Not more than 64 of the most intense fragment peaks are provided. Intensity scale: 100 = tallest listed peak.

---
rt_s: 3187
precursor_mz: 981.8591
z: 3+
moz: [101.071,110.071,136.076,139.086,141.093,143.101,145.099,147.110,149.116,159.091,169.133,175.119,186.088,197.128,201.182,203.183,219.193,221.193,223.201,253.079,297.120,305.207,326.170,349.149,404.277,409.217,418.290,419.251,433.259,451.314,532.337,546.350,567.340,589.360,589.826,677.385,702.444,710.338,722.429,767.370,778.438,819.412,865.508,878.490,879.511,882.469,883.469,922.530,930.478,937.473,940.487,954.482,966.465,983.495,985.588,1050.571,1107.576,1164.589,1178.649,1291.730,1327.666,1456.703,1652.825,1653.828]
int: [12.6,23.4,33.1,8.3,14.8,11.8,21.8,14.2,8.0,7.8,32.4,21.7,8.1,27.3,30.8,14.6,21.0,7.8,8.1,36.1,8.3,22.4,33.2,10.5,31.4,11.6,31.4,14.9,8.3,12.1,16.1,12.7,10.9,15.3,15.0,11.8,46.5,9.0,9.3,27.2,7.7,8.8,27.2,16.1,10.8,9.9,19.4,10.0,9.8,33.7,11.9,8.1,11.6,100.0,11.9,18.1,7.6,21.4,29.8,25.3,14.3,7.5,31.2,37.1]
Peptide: (itraq8)-NLGLYGQQIPVEYGGLGLGATEYAR
Reliability: very high
Modified residues: an iTRAQ 8-plex tag on the N-terminus; Molecular formula: C126[13C]7H207N34[15N]O40; Monoisotopic mass: 2942.5445 Da; Share of listed intensity explained: 43%; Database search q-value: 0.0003; Neutral mass: 2942.555 Da; Order not fixed by the main ion series: P10-V11, G15-L16, G17-L18, A20-E22, Y23-A24
Annotation:
175.119 y(1)
409.217 y(3)
710.338 y(6)
767.370 y(7)
937.473 y(9)
1107.576 y(11)
1164.589 y(12)
1327.666 y(13)
1456.703 y(14)
1652.825 y(16)
883.469 y(17)(2+)
419.251 b(1)
532.337 b(2)
589.360 b(3)
702.444 b(4)
865.508 b(5)
922.530 b(6)
1178.649 b(8)
1291.730 b(9)
326.170 PVE internal
349.149 YGQ internal
101.071 immonium Q
136.076 immonium Y
1653.828 y(16) 13C

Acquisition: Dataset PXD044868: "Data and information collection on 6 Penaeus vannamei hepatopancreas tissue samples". This sample is of Penaeus vannamei origin. The sample: material: hepatopancreas; treatment: white spot syndrome virus infection; time: 12 h post infection. The protease used was trypsin. The mass spectrometer used for acquisition was Q Exactive HF.